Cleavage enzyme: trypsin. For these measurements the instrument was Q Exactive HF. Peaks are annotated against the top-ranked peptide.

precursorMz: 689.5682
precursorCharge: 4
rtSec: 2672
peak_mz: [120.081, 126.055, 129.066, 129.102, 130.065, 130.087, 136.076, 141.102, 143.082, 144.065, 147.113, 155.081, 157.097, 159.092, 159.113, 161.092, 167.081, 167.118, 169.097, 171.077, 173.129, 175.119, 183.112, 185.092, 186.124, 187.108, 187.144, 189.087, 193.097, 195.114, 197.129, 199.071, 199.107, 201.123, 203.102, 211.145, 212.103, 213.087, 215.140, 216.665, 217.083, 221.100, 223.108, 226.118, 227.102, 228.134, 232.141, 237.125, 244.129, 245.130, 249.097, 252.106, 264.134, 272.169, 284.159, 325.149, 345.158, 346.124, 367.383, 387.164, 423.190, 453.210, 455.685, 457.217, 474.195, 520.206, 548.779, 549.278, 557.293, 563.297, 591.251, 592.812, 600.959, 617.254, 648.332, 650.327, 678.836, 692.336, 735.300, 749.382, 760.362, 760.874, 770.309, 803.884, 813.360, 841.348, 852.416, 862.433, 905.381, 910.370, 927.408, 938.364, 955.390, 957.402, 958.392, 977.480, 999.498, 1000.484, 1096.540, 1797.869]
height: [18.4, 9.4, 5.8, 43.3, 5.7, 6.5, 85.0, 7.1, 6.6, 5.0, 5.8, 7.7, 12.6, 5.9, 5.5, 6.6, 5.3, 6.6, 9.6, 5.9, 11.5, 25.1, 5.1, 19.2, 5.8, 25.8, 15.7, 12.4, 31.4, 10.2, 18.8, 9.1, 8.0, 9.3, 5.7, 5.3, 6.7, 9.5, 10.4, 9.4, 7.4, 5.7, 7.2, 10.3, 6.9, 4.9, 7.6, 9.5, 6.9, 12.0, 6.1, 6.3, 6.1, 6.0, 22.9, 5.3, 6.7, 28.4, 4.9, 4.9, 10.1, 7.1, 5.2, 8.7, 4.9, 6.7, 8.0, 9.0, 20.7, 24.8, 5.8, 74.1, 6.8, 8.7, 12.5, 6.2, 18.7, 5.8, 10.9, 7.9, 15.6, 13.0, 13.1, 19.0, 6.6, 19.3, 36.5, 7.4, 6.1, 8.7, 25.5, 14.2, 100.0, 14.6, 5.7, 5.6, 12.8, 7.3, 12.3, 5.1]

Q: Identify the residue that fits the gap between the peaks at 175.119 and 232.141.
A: The residue mass of glycine (G) is 57.021, which matches the gap of 57.022.

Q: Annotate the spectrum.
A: 175.119 [y1], 232.141 [y2], 563.297 [y5], 692.336 [y6], 557.293 [y10^2], 592.812 [y11^2], 650.327 [y12^2], 678.836 [y13^2], 760.362 [y14^2], 803.884 [y15^2], 852.416 [y16^2], 600.959 [y17^3], 770.309 [b6], 841.348 [b7], 955.390 [b8], 999.498 [y9-NH3], 548.779 [y10-NH3^2], 938.364 [b8-NH3], 193.097 [a2], 129.066 [AG internal], 141.102 [AP-CO internal], 157.097 [PS-CO internal], 167.081 [PS-H2O internal], 167.118 [PP-CO internal], 169.097 [AP internal], 185.092 [PS internal], 195.114 [PP internal], 199.107 [EP-CO internal], 212.103 [NP internal], 227.102 [EP internal], 387.164 [DRD internal], 457.217 [RDAN internal], 520.206 [PSYGD internal], 617.254 [PPSYGD internal], 136.076 [imm Y], 549.278 [y10-NH3^2 M+1]

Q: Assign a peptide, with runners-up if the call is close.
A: GYYDRDANPPSYGDAPPAREPYAGR
Confidence in the match: 0.99
Other contenders: -

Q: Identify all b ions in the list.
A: b6, b7 and b8.

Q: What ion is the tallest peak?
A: m/z 955.390 is assigned as b8, that is, the first 8 residues (GYYDRDAN), charge 1+.

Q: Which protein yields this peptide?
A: Uncharacterized RNA-binding protein C25G10.01 (Aud_010000, A0A8H3S4M0, Aspergillus udagawae), residues 275 to 299 (shared; other genes: 4).

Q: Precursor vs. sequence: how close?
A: +0.5 ppm, based on a calculated m/z of 689.5678.